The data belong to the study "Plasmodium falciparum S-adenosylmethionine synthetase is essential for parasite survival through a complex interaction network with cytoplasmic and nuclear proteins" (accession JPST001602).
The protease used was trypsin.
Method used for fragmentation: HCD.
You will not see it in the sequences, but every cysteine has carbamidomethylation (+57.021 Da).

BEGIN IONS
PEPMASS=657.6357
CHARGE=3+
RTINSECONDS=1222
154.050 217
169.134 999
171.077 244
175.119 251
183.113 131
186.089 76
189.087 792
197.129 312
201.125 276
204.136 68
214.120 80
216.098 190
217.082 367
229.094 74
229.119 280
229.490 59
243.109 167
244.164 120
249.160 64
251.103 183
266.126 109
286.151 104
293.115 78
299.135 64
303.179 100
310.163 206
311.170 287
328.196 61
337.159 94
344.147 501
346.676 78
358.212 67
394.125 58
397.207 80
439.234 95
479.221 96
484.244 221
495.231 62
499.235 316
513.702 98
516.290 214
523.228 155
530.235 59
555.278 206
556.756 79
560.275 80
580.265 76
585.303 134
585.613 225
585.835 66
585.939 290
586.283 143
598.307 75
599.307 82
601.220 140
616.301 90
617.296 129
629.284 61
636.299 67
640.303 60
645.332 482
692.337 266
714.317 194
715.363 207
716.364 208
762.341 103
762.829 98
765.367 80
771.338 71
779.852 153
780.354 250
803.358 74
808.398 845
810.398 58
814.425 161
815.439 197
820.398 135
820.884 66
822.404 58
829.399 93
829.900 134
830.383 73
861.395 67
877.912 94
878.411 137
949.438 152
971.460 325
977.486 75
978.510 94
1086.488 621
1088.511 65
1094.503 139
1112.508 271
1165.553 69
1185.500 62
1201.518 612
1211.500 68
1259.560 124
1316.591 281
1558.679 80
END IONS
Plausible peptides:
- SEPVNQGFYEQHASSYK | 99%
Elemental formula: C87H123N23O30 | Calculated monoisotopic mass: 1969.8806 Da | Bond coverage: 11 of 16 | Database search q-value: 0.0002 | Precursor neutral mass: 1969.885 Da | Peptide ends: one end was not made by the enzyme | Order not shown by the fragments: S1-E2, P3-V4, N5-Q6, S15-K17
Fragment annotation: {"189.09": "a2", "217.08": "b2", "311.17": "int PVN", "346.68": "y6++", "397.21": "y3", "439.23": "int PVNQ", "484.24": "y4", "555.28": "y5", "556.76": "y9++", "585.61": "y15+++", "692.34": "y6", "714.32": "y12-NH3++", "771.34": "y13-NH3++", "779.85": "y13++", "780.35": "y13++ isotope", "803.36": "y7-NH3", "820.40": "y7", "820.88": "y14-NH3++", "877.91": "y15++", "878.41": "y15++ isotope", "949.44": "y8", "1094.50": "y9-H2O", "1112.51": "y9", "1259.56": "y10", "1316.59": "y11", "1558.68": "y13"}